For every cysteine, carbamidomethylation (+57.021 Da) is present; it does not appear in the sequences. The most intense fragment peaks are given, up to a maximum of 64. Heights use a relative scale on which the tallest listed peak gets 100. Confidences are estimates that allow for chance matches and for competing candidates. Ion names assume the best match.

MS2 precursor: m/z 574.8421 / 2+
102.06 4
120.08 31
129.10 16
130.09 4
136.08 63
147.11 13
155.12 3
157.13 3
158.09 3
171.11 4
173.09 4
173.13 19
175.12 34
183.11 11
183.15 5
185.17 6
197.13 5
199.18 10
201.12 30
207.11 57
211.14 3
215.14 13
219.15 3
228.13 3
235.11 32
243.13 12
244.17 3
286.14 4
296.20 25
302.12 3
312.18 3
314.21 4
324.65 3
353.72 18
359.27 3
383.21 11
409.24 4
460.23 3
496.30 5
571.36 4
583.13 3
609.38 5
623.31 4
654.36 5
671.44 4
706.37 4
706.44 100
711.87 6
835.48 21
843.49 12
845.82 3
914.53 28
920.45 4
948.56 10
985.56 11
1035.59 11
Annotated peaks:
mz,ion
102.06,imm E
158.09,y1-NH3
173.13,a2
175.12,y1
183.11,b2-H2O
183.15,internal PL-CO
201.12,b2
211.14,internal PL
215.14,internal LE-CO
243.13,internal LE
296.20,b3-H2O
312.18,y2
314.21,b3
353.72,y6++
383.21,y3
409.24,y7-H2O++
496.30,y4
609.38,y5
706.44,y6
835.48,y7
948.56,y8
1035.59,y9
Hits:
* LSLEPLIAHR [0.99]
Calculated mass: 1147.6713 Da | Bond coverage: 9 of 9 | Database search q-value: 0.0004 | Precursor neutral mass: 1147.670 Da
Probable co-eluting peptide: YAAGDLAQLVK/2 at m/z 574.82, with y1 147.11, b2 235.11, y3 359.27, y8 843.49, y9 914.53, y10 985.56

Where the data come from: Protease: trypsin. Acquisition was done on Q Exactive HF.